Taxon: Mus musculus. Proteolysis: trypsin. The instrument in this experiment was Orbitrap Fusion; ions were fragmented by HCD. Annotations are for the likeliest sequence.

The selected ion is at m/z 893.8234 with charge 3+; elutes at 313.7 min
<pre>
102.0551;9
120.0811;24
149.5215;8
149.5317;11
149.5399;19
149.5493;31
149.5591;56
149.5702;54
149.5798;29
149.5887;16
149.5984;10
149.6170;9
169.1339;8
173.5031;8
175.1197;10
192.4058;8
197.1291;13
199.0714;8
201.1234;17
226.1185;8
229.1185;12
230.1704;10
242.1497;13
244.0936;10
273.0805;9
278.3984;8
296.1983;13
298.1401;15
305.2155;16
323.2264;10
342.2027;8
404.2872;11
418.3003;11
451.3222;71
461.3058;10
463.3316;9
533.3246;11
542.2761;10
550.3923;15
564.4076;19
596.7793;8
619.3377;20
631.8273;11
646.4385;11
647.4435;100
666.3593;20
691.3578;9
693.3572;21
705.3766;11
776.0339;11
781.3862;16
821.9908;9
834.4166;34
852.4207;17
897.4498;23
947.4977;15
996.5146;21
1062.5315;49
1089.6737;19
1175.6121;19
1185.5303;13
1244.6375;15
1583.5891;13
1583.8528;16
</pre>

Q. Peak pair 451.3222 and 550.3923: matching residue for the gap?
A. The residue matching the gap of 99.0701 is valine (V), residue mass 99.0684.

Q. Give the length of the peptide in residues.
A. The peptide has 19 residues.

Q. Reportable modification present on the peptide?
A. Yes, the peptide bears a TMTpro tag on the N-terminus, deamidation on N4 and a TMTpro tag on K19.

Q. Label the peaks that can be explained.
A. 451.3222: y1 +K[TMTpro], 550.3923: y2 +V, 647.4435: y3 +P, 418.3003: b1 +[TMTpro]-L, 533.3246: b2 +D, 705.3766: b4 +GN[Deamidated], 834.4166: b5 +E, 947.4977: b6 +L, 1062.5315: b7 +D, 1175.6121: b8 +L, 1244.6375: b9-H2O, 296.1983: VPV internal, 342.2027: LDL internal, 102.0551: imm. E, 305.2155: whole tag

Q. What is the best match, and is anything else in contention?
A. [TMTpro]-LDGN[Deamidated]ELDLSLSDLNEVPVK[TMTpro] (0.95)

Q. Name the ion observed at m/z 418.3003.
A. m/z 418.3003 is identified as b1, representing the first residue (L), charge 1+.

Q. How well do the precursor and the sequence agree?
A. The mass error is -1.0 ppm, as the calculated m/z is 893.8243.